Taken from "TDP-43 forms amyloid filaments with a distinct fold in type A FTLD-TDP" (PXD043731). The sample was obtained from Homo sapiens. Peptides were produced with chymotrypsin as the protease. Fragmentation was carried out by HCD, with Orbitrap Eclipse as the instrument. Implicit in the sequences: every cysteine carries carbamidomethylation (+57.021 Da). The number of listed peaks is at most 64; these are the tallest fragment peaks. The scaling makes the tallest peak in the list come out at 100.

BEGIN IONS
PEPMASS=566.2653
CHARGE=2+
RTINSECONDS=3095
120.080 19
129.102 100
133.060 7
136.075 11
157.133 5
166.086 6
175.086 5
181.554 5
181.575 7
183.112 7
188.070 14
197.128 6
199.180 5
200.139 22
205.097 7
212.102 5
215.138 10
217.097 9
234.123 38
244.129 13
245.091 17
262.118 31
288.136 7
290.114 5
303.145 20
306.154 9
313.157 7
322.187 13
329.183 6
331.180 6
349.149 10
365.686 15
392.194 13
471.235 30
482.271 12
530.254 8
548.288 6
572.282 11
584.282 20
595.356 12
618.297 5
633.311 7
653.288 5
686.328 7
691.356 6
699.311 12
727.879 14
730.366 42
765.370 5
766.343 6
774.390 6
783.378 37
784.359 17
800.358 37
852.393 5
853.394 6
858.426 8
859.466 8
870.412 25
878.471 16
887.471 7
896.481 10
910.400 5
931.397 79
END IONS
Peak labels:
166.09  y1 +F
303.15  y2 +H
471.24  y4 +PA
572.28  y5 +T
686.33  y6 +N
783.38  y7 +P
392.19  y7 2+
870.41  y8 +S
262.12  b2 +NF
349.15  b3 +S
765.37  y7-H2O
766.34  y7-NH3
852.39  y8-H2O
853.39  y8-NH3
245.09  b2-NH3
234.12  a2
306.15  internal PAH
618.30  internal PNTPAH
120.08  imm F
Rank 1: NFSPNTPAHF, very strong
Modified residues: none
Elemental formula: C52H70N14O15
Theoretical neutral mass: 1130.5145 Da
Precursor mass error: +1.4 ppm
Matched intensity: 32%
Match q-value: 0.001
From protein: Microtubule-associated serine/threonine-protein kinase 1 (MAST1, Q9Y2H9)
Location: 67-76
Protein's organism: Homo sapiens
Observed mass: 1130.516 Da
Cleavage: one end was not made by the enzyme
Residues the ladder does not order: N1-F2, P7-A8